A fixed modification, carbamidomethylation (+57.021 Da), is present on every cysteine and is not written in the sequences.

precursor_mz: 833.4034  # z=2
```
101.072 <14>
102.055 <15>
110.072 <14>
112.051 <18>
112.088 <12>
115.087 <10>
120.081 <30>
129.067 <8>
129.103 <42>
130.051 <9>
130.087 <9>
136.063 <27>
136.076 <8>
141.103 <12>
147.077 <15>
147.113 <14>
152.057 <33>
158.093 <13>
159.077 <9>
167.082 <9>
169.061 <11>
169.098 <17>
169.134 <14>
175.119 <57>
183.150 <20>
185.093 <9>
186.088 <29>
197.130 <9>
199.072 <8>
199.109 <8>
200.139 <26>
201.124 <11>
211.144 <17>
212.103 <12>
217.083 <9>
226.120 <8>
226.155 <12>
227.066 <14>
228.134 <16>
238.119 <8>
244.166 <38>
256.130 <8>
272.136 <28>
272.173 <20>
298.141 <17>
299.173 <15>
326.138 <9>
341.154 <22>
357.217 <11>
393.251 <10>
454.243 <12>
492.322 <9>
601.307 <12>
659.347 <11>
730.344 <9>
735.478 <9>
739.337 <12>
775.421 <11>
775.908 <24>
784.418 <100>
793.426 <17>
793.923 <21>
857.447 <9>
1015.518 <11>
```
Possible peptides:
- RDS(ph)IVASPTSPVSNR [95%]
Modified residues: phosphorylation on S3 | Intensity explained: 27% | Bond coverage: 5 of 14 | Source protein: Signal transduction protein Syg1 (NCU04201, Q1K7D4) | Precursor neutral mass: 1664.792 Da | Residues whose order the peaks leave open: R1-D2, S3-V5, A6-S7, P8-T9, S10-N14
Peak labels: imm. R-NH3 = 112.088, y1-NH3 = 158.093, y1 = 175.119, int ASP-H2O = 238.119, int ASP = 256.130, b2 = 272.136, b3-H3PO4 = 341.154, b4-H3PO4 = 454.243, y6 = 659.347, p-H3PO4^2 = 784.418, y8 = 857.447, y10 = 1015.518

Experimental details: The sample material stems from Neurospora crassa. Sample details: strain: FGSC 2489; genotype: wild type; medium: Vogel's salts, pre-grown on 2% sucrose; treatment: D-glucose; dose: 2 mM; time: 2 minute; extract: IMAC phosphopeptide enrichment. Protein digestion was performed with trypsin. Measured on Q Exactive.